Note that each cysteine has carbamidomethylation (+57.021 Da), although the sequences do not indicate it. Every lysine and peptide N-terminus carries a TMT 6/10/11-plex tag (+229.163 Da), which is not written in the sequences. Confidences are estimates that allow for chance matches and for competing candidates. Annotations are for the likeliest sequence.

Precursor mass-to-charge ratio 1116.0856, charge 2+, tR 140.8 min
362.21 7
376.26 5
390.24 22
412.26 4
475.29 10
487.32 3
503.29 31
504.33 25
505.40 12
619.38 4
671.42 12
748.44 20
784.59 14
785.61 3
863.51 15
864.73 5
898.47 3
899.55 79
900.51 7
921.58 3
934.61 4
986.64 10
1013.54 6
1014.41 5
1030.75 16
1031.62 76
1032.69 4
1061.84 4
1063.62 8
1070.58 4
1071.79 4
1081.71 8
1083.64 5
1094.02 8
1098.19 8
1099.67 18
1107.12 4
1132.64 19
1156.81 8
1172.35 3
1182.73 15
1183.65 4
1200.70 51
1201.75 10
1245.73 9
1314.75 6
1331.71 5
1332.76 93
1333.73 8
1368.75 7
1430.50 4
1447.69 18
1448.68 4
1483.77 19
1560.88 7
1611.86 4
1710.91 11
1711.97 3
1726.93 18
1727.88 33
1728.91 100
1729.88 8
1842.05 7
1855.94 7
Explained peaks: 376.26 is y1 +K | 619.38 is y3 +DQ | 748.44 is y4 +E | 863.51 is y5 +N[+0.9840] | 934.61 is y6 +A | 1031.62 is y7 +P | 1132.64 is y8 +T | 1245.73 is y9 +L | 1332.76 is y10 +S | 1447.69 is y11 +D | 1560.88 is y12 +L | 1728.91 is y14 +PA | 1842.05 is y15 +I | 921.58 is y15^2 | 390.24 is b1 +C | 503.29 is b2 +I | 671.42 is b4 +PA | 784.59 is b5 +L | 899.55 is b6 +D | 986.64 is b7 +S | 1099.67 is b8 +L | 1200.70 is b9 +T | 1368.75 is b11 +PA | 1483.77 is b12 +N[+0.9840] | 1727.88 is b14 +ED | 1855.94 is b15 +Q | 487.32 is y2-NH3 | 1013.54 is y7-H2O | 1314.75 is y10-H2O | 1081.71 is b8-H2O | 1182.73 is b9-H2O | 362.21 is a1 | 475.29 is a2 | 1710.91 is y14-H2O or b14-NH3 | 1107.12 is parent-H2O^2 | 785.61 is b5 isotope | 900.51 is b6 isotope | 1032.69 is y7 isotope | 1183.65 is b9-H2O isotope | 1201.75 is b9 isotope | 1333.73 is y10 isotope | 1448.68 is y11 isotope | 1729.88 is y14 isotope
Candidates: {"CIPALDSLTPAN[+0.9840]EDQK": "99%"}
Calculated mass: 2230.1557 Da | Error: +0.4 ppm | Intensity explained: 84% | Source protein: 60 kDa heat shock protein, mitochondrial (HSPD1, P10809) | Residues: 447-462 | Observed mass: 2230.157 Da

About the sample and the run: Derived from Homo sapiens. Experimental condition: run type: fraction series; strain: Jurkat; material: cells; health: T-cell acute lymphoblastic leukemia cell line; time: 4 hours; tmt channels: vehicle (DMSO) x3, ALV1 1 µM, ALV2 1 µM; fraction: 22. Proteins were cut into peptides with trypsin. Data were collected with CID fragmentation on Orbitrap Fusion Lumos. Low-resolution MS/MS; allow 0.5 m/z on fragment masses.